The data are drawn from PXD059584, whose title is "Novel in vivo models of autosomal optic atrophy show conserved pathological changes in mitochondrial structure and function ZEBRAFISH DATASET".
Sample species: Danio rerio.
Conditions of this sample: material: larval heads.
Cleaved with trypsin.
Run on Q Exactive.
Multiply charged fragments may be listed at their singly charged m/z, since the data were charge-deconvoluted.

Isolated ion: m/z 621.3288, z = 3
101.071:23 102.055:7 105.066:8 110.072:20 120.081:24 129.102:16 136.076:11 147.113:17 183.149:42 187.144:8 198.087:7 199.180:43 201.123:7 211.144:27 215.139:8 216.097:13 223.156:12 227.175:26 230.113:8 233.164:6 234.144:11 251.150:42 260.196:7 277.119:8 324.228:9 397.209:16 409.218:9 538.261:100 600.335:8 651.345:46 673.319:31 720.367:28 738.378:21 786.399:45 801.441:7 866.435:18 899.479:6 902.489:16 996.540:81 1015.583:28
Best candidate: HLSAEISQPIIFEYSK (firm)
Mods: none; Elemental formula: C86H132N20O26; Calculated monoisotopic mass: 1860.9622 Da; Precursor error: +1.3 ppm; Bond coverage: 12 of 15; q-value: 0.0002; Taxon: Danio rerio; Precursor neutral mass: 1860.965 Da; Residues whose order the peaks leave open: H1-L2, S3-A4, F12-E13
Interpreted peaks:
* 101.07 = imm. Q
* 102.06 = imm. E
* 110.07 = imm. H
* 120.08 = imm. F
* 129.10 = y1-H2O
* 136.08 = imm. Y
* 147.11 = y1
* 183.15 = internal PI-CO
* 198.09 = internal SQ-H2O
* 199.18 = internal II-CO
* 201.12 = internal LS
* 211.14 = internal PI
* 216.10 = internal SQ
* 223.16 = a2
* 227.18 = internal II
* 234.14 = y2
* 251.15 = b2
* 277.12 = internal FE
* 324.23 = internal PII
* 397.21 = y3
* 409.22 = b4
* 538.26 = b5
* 600.34 = internal PIIFE
* 651.35 = b6
* 673.32 = y5
* 720.37 = b7-H2O
* 738.38 = b7
* 786.40 = y6
* 866.44 = b8
* 899.48 = y7
* 996.54 = y8